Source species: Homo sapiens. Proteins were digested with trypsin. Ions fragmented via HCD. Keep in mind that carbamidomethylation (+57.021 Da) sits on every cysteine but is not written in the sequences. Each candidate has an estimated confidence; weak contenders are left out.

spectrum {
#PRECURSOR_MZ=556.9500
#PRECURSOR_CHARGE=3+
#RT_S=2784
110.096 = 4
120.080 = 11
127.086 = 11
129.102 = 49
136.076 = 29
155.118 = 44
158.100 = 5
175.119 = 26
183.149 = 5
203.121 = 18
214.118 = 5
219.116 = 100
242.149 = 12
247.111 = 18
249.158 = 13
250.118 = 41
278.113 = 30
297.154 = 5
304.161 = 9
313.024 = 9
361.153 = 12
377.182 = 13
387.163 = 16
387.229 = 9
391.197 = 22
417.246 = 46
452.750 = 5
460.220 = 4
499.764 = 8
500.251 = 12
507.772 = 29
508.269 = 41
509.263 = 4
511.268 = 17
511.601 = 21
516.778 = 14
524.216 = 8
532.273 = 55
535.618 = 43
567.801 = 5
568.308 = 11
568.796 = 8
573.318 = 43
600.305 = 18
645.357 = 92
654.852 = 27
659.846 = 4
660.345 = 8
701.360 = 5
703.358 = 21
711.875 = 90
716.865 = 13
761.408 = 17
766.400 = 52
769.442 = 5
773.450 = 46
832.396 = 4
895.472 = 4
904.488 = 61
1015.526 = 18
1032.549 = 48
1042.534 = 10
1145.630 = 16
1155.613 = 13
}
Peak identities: 136.076 is Imm-Y, 175.119 is y1+, 214.118 is int VN, 219.116 is a2+, 242.149 is int IQ, 247.111 is b2+, 250.118 is int NY-CO, 278.113 is int NY, 297.154 is b3-CH4SO+, 304.161 is y2+, 361.153 is b3+, 377.182 is int VNY, 387.229 is y6++, 391.197 is int NYI, 417.246 is y3+, 452.750 is y7++, 460.220 is b4-CH4SO+, 507.772 is y8-H2O++, 508.269 is y8-NH3++, 516.778 is y8++, 524.216 is b4+, 532.273 is y4+, 535.618 is precursor-CH4SO+++, 573.318 is y9++, 645.357 is y5+, 654.852 is y10++, 701.360 is b6-CH4SO+, 703.358 is y11-NH3++, 711.875 is y11++, 761.408 is y12++, 773.450 is y6+, 832.396 is b7-CH4SO+, 904.488 is y7+, 1015.526 is y8-NH3+, 1032.549 is y8+, 1145.630 is y9+
Proposed sequence: M(ox)VNYIQMKLDLER (0.90)
Modified residues: oxidation on M1 | Error: -5.6 ppm | From protein: Twinfilin-2 (TWF2, Q6IBS0) | Protein positions: 197-209 | Organism: Homo sapiens | Observed mass: 1667.828 Da